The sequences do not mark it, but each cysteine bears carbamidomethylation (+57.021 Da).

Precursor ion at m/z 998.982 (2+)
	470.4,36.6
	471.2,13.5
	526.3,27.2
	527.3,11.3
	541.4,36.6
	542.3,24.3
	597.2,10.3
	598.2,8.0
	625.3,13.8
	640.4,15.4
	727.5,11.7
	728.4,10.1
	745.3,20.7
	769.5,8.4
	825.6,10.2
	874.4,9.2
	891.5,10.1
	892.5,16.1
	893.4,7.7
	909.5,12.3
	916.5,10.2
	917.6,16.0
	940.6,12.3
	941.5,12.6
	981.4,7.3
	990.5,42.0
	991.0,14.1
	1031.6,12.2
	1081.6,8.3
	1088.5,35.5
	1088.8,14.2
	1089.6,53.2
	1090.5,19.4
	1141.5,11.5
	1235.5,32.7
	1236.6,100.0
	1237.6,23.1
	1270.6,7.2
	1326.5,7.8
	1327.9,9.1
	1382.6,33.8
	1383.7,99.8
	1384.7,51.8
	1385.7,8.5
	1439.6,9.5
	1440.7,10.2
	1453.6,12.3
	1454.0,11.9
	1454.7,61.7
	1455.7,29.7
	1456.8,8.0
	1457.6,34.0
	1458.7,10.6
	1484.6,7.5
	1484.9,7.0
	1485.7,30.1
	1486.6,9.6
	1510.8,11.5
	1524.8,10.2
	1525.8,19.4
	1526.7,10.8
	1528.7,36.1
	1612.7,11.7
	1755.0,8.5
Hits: {"IGTNSAAFFGDFEVAPEPK": "99%"}
Mods: none | Molecular formula: C92H133N21O29 | Monoisotopic mass: 1995.9578 Da | Bond coverage: 11 of 18 | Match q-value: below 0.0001 | Taxon: Prymnesium parvum | Stretches of unproven order: I1-S5, P16-K19
Fragment matches: y4 = 470.4, y5 = 541.4, y6 = 640.4, y7 = 769.5, y8 = 916.5, y9 = 1031.6, y10 = 1088.5, y11 = 1235.5, y12 = 1382.6, y13 = 1453.6, y13^2 = 727.5, y14 = 1524.8, b9 = 909.5, b11 = 1081.6, b6-H2O = 526.3, b7-H2O = 597.2, b8-NH3 = 745.3, b9-H2O = 891.5, b9-NH3 = 892.5, b14-NH3 = 1439.6, b15-NH3 = 1510.8, y4+i = 471.2, b9-NH3+i = 893.4, b14-NH3+i = 1440.7

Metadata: Sample organism: Prymnesium parvum. Peptides were generated by digestion with trypsin. Instrument: Orbitrap Fusion, CID. Expect fragment mass errors of up to 0.5 m/z.